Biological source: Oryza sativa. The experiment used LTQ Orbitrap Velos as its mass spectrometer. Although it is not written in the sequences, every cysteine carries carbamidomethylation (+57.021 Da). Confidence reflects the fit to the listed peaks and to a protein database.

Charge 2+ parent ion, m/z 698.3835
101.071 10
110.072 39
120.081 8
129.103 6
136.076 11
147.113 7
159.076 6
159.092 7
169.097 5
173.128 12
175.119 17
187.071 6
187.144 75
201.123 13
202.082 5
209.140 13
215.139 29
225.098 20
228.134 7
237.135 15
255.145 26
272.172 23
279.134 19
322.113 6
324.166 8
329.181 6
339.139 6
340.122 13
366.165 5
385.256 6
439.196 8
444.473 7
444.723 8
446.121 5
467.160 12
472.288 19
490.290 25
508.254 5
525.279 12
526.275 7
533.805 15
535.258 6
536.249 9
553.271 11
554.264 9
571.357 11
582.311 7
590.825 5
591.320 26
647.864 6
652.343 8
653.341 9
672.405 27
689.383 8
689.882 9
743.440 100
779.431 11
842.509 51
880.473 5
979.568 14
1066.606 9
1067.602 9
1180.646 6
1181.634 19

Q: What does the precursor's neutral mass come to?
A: It comes to 1394.752 Da, via (m/z − 1.00728) × 2.

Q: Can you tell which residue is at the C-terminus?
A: The residue is arginine (R).

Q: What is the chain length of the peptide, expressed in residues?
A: Residues: 12.

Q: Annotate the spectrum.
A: 175.119 = y1 +R, 272.172 = y2 +P, 329.181 = y3 +G, 672.405 = y6 +FPV, 743.440 = y7 +A, 842.509 = y8 +V, 979.568 = y9 +H, 490.290 = y9++, 653.341 = b5, 1067.602 = b9, 255.145 = y2-NH3, 525.279 = b9-H2O++, 689.383 = p-H2O++, 689.882 = p-NH3++, 209.140 = internal HV-CO, 237.135 = internal HV, 110.072 = imm H, 120.081 = imm F

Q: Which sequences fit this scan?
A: {"LM(ox)RHVAFPVGPR": 0.99}